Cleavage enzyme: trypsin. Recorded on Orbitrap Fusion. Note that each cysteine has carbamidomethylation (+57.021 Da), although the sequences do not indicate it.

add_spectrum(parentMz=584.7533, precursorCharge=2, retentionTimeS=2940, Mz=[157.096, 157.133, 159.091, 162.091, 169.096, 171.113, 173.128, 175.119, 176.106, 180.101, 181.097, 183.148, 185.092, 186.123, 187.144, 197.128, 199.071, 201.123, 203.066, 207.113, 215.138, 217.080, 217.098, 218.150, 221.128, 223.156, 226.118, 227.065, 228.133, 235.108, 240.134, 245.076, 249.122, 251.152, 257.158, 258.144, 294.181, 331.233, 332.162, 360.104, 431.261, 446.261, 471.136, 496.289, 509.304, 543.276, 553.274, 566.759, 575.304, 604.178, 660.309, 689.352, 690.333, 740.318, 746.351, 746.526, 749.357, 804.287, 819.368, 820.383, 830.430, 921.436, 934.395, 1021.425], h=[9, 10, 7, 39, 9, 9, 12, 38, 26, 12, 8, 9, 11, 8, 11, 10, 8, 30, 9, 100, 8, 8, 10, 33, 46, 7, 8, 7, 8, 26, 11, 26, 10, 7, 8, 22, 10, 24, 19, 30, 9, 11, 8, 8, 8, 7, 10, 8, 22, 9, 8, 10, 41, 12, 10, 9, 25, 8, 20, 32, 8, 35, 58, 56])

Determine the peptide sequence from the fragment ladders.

The 2+ precursor at m/z 584.7533 corresponds to a neutral mass of 1167.492 Da.

y series | from C-terminus | start H2O + H+ (19.018):
y2 218.150: +199.132 = a gap that fits A + K (order open)
y3 331.233: +113.083 = L/I
y4 446.261: +115.028 = D
y5 575.304: +129.043 = E
y6 690.333: +115.029 = D
y7 819.368: +129.035 = E
y8 934.395: +115.027 = D
y9 1021.425: +87.030 = S
From: last y ion; to: whole peptide (MH+); difference: 147.07 = F

Sequence with mass gaps: FSDEDEDL[199.132 Da]. Each L may be isoleucine.

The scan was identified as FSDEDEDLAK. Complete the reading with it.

The gap of 199.132 is AK, calculated 199.132.
The peptide's calculated mass is 1167.493 Da.

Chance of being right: 99%
Interpreted peaks:
201.123  y2-NH3
207.113  a2
217.098  b2-H2O
218.150  y2
235.108  b2
331.233  y3
360.104  internal-DED
446.261  y4
575.304  y5
690.333  y6
819.368  y7
934.395  y8
1021.425  y9